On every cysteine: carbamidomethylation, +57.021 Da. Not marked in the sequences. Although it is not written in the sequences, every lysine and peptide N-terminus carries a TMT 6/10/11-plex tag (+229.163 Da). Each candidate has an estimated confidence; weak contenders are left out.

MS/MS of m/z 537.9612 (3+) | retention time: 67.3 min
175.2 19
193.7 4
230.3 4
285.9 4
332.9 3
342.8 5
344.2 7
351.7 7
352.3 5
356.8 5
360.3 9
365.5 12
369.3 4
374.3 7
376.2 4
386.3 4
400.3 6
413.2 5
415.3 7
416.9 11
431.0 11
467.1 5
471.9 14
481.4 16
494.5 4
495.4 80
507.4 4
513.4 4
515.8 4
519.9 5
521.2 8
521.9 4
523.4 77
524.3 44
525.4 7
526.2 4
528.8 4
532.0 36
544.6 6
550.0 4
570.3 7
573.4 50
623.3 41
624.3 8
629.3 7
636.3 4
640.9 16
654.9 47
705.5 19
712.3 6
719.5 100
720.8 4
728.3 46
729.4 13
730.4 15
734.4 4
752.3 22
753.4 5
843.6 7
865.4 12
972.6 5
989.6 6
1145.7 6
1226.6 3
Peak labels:
- y1, 175.2
- b1(2+), 193.7
- b4(2+), 374.3
- b1, 386.3
- b5(2+), 431.0
- y3, 467.1
- b6(2+), 495.4
- precursor-H2O(3+), 532.0
- b8(2+), 573.4
- y5, 623.3
- y5 isotope, 624.3
- b9(2+), 654.9
- b10(2+), 719.5
- b4-NH3, 730.4
- y6-H2O, 734.4
- y6, 752.3
- y6 isotope, 753.4
- y7, 865.4
- b6-NH3, 972.6
- b6, 989.6
- b8, 1145.7
- y10, 1226.6
Rank 1: RPYTLEVGYER
P(correct): 99%
Modifications: only the fixed ones
Molecular formula: C70[13C]4H115N18[15N]O21
Calculated monoisotopic mass: 1610.8619 Da
Error: -0.1 ppm
Intensity explained: 53%
Bonds covered: 7 of 10
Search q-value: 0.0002
Species: Paratrimastix pyriformis
Neutral mass: 1610.862 Da

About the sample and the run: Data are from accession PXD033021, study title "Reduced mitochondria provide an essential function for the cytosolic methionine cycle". Sample organism: Paratrimastix pyriformis. Digestion of the proteins employed trypsin. Fragment spectra were generated by CID and measured on Orbitrap Fusion. Fragment m/z values are accurate only to about 0.5.